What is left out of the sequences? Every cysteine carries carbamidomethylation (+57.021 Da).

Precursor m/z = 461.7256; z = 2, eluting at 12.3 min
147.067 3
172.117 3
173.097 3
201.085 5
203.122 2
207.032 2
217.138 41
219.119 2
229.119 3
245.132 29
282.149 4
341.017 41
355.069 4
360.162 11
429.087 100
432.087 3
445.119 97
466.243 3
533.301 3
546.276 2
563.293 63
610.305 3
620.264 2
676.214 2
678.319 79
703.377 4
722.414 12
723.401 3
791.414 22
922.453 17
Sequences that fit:
- MLDPYQR - 0.99
Mods: none; Mass error: -1.3 ppm; Matched intensity: 46%; Stretches of unproven order: Q6-R7
Explained peaks:
a2	217.138
int LD	229.119
b2	245.132
y4 2+	282.149
b3	360.162
y3	466.243
y4-NH3	546.276
y4	563.293
b5	620.264
y5	678.319
y6	791.414

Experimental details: The sample: organism: Schwanniomyces etchellsii; strain: CECT 11406; material: yeast cells. Proteins were proteolysed with trypsin. Instrument: TripleTOF 6600+.